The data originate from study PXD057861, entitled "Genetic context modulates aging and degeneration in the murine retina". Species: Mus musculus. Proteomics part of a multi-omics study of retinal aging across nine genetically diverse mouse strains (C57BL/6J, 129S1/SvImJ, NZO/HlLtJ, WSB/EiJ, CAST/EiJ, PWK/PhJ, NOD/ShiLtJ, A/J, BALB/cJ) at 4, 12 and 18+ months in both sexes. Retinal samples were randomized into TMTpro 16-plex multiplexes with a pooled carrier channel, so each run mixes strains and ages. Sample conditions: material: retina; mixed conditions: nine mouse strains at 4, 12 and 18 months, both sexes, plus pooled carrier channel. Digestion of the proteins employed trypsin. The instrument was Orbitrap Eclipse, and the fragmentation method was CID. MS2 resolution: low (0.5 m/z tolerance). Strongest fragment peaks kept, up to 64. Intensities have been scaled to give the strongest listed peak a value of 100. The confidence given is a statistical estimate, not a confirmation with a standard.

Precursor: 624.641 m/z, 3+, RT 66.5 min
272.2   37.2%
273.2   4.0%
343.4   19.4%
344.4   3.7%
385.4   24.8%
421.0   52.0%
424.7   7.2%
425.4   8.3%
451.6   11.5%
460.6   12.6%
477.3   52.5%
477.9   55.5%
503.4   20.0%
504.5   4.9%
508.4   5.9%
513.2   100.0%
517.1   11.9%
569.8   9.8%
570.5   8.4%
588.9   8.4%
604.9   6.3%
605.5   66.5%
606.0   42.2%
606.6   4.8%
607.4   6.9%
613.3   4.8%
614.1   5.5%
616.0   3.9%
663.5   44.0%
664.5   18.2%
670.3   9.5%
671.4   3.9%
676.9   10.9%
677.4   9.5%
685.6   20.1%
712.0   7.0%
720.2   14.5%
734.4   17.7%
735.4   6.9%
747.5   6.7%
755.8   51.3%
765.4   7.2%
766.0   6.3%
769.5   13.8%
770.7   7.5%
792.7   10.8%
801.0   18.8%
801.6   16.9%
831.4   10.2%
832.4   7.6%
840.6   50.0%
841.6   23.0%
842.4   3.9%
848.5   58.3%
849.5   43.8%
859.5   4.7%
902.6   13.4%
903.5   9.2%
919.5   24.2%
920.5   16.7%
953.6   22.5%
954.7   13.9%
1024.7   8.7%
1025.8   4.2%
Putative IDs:
  [+304.2071]-DSYVAIANAC[+57.0215]C[+57.0215]APR [near certain, 99%]
Cleavages seen: 10 of 13
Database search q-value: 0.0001
From protein: Vesicular inhibitory amino acid transporter (Slc32a1, O35633)
Location: 184-197
Order not fixed by the main ion series: D1-Y3, P13-R14
Fragment assignments:
272.2   37.2% <y2>
273.2   4.0% <?>
343.4   19.4% <y3>
344.4   3.7% <?>
385.4   24.8% <?>
421.0   52.0% <b5++>
424.7   7.2% <?>
425.4   8.3% <?>
451.6   11.5% <?>
460.6   12.6% <y8++>
477.3   52.5% <?>
477.9   55.5% <?>
503.4   20.0% <y4>
504.5   4.9% <y4 iso1>
508.4   5.9% <?>
513.2   100.0% <b7++>
517.1   11.9% <y9++>
569.8   9.8% <b8++>
570.5   8.4% <?>
588.9   8.4% <?>
604.9   6.3% <?>
605.5   66.5% <b9++>
606.0   42.2% <?>
606.6   4.8% <?>
607.4   6.9% <?>
613.3   4.8% <?>
614.1   5.5% <?>
616.0   3.9% <?>
663.5   44.0% <y5>
664.5   18.2% <y5 iso1>
670.3   9.5% <b3>
671.4   3.9% <b3 iso1>
676.9   10.9% <?>
677.4   9.5% <?>
685.6   20.1% <b10++>
712.0   7.0% <?>
720.2   14.5% <?>
734.4   17.7% <y6>
735.4   6.9% <y6 iso1>
747.5   6.7% <?>
755.8   51.3% <?>
765.4   7.2% <b11++>
766.0   6.3% <?>
769.5   13.8% <b4>
770.7   7.5% <b4 iso1>
792.7   10.8% <?>
801.0   18.8% <b12++>
801.6   16.9% <?>
831.4   10.2% <y7-NH3>
832.4   7.6% <?>
840.6   50.0% <b5>
841.6   23.0% <b5 iso1>
842.4   3.9% <?>
848.5   58.3% <y7>
849.5   43.8% <?>
859.5   4.7% <?>
902.6   13.4% <?>
903.5   9.2% <?>
919.5   24.2% <y8>
920.5   16.7% <y8 iso1>
953.6   22.5% <b6>
954.7   13.9% <b6 iso1>
1024.7   8.7% <b7>
1025.8   4.2% <b7 iso1>